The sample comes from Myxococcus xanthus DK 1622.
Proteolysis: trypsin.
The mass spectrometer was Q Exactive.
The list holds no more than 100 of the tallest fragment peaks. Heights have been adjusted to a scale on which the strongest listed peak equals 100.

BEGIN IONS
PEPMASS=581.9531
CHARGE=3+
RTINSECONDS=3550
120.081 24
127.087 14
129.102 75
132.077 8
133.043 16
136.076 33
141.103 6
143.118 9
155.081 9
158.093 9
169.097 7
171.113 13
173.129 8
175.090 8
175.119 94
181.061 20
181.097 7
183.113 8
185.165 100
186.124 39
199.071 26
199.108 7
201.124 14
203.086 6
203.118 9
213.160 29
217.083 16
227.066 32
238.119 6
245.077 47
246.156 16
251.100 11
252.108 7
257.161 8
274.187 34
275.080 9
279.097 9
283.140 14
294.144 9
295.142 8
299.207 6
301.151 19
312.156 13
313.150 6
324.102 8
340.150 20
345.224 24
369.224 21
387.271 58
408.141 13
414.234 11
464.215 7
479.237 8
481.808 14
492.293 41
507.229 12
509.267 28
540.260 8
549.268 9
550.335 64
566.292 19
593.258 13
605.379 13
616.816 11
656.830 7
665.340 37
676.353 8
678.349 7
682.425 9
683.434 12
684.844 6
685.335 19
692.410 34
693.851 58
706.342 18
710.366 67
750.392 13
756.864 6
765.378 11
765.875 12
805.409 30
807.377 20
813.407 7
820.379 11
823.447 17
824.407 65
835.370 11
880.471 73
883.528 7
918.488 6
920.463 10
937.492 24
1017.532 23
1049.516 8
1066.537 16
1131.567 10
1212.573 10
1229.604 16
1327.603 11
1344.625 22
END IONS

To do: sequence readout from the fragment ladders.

The precursor appears at m/z 581.9531 with charge 3+; its neutral mass is 1742.837 Da.

Stepping through the y ions from the C-terminus, beginning from water plus a proton (19.018):
y1 175.119: +156.101 = R
y2 246.156: +71.037 = A
y3 345.224: +99.068 = V
y4 492.293: +147.069 = F
y5 605.379: +113.086 = L/I
y6 692.410: +87.031 = S
y7 823.447: +131.037 = M
y8 880.471: +57.024 = G
y9 1017.532: +137.061 = H
y10 1131.567: +114.035 = N
What remains between the final y ion and the whole peptide (MH+)? 612.28 = an open gap

Reading, N- to C-terminus: <gap 612.28>NHGMSLFVAR (unresolved stretches are given as masses). I and L are not distinguished.

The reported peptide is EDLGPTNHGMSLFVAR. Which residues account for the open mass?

612.28 = EDLGPT (calculated 612.276)
Peptide mass: 1742.841 Da (calculated).

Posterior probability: 99%
Fragment matches: 120.081: F immonium, 158.093: y1-17, 175.119: y1, 217.083: a2, 227.066: b2-18, 245.077: b2, 246.156: y2, 295.142: internal PTN-18, 313.150: internal PTN, 340.150: b3-18, 345.224: y3, 492.293: y4, 507.229: internal PTNHG, 509.267: y9(2+), 566.292: y10(2+), 605.379: y5, 616.816: y11(2+), 656.830: y12-17(2+), 665.340: y12(2+), 684.844: y13-18(2+), 685.335: y13-17(2+), 692.410: y6, 693.851: y13(2+), 750.392: y14(2+), 823.447: y7, 880.471: y8, 1017.532: y9, 1131.567: y10
Likely co-fragmented peptide: VLGKDYELNC[Carbamidomethyl]YLVR (3+, m/z 581.30): 213.160: b2, 274.187: y2, 387.271: y3, 550.335: y4, 710.366: y5, 805.409: b7, 824.407: y6, 918.488: b8, 937.492: y7, 1066.537: y8, 1229.604: y9, 1344.625: y10